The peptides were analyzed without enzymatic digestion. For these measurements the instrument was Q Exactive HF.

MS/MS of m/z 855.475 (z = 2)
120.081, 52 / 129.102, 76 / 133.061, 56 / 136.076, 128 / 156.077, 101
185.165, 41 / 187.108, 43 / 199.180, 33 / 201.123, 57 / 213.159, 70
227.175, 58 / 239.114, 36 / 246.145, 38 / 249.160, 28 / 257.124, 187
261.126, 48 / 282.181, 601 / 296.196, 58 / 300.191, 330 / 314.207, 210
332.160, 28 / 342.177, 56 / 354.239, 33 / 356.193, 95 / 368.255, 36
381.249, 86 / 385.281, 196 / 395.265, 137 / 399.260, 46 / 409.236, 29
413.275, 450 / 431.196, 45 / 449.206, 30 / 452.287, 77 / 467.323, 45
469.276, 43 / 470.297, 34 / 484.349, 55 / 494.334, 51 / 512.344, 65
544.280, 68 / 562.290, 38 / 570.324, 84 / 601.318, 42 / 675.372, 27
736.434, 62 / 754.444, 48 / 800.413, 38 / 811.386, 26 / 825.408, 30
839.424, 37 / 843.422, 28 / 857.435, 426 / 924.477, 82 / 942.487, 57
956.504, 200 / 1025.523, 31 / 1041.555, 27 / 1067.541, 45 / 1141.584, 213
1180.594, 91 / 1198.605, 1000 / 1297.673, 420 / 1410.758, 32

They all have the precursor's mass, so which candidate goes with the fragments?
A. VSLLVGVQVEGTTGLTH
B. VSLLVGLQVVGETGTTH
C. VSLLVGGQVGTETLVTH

C. Matched b and y ions: 10 for A, 10 for B and 17 for C.

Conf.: confident
What each peak is: {"156.077": "y1", "185.165": "int. LV-CO", "187.108": "b2", "199.180": "int. LL-CO", "201.123": "int. SL", "213.159": "int. LV", "227.175": "int. LL", "239.114": "y2-H2O", "257.124": "y2", "282.181": "b3-H2O", "296.196": "int. SLL-H2O", "300.191": "b3", "314.207": "int. SLL", "342.177": "int. VGGQ", "356.193": "y3", "385.281": "a4", "395.265": "b4-H2O", "413.275": "b4", "469.276": "y4", "484.349": "a5", "494.334": "b5-H2O", "512.344": "b5", "562.290": "y11-H2O^2", "570.324": "y5", "736.434": "b8-H2O", "754.444": "b8", "800.413": "y7", "839.424": "y8-H2O", "857.435": "y8", "956.504": "y9", "1067.541": "y10-NH3", "1141.584": "y11", "1180.594": "y12-H2O", "1198.605": "y12", "1297.673": "y13", "1410.758": "y14"}